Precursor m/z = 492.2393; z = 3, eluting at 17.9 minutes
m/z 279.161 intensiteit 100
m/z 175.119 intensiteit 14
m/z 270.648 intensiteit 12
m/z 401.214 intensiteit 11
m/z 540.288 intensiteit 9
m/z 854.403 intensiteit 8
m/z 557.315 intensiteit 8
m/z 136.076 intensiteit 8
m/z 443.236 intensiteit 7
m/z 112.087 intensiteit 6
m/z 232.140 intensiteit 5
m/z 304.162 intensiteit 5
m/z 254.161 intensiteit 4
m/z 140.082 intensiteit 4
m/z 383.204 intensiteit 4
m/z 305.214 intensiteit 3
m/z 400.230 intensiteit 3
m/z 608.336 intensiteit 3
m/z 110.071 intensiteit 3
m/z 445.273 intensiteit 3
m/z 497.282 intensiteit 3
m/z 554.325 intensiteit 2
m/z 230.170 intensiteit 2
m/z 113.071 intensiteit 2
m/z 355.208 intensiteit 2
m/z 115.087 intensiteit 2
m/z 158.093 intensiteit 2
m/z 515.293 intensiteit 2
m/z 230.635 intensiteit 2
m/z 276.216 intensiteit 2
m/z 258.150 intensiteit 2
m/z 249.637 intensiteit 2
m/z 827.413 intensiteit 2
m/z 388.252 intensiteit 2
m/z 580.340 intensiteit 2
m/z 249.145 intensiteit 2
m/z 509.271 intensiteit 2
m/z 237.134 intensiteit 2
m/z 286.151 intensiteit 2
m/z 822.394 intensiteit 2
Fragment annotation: 175.12 y_1, 304.16 y_2, 230.64 y_3++, 557.32 y_4, 279.16 y_4++, 509.27 b_2, 158.09 y_1-NH3, 286.15 y_2-H2O, 443.24 y_3-NH3, 540.29 y_4-NH3, 270.65 y_4-NH3++, 445.27 b_2-CH4SO, 608.34 b_3-CH4SO, 854.40 b_5-CH4SO, 254.16 PR internal, 383.20 PRE internal, 112.09 immonium R-NH3, 136.08 immonium Y, 305.21 tag ion
Ranked matches:
1. (tmtpro)-M(ox)GYMDPRER, probability 95%
Precursor error: -4.6 ppm
Share of listed intensity explained: 78%
Protein: Splicing factor, proline- and glutamine-rich (SFPQ, P23246)
Organism: Homo sapiens
Stretches of unproven order: M1-G2, Y3-D5

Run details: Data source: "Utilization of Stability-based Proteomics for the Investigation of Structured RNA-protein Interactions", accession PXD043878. The analysed material came from Homo sapiens. Recorded for this sample: strain: LNCaP; material: nuclear lysate. The digest was prepared with trypsin. Spectra were acquired by HCD fragmentation; the instrument was Orbitrap Exploris 480.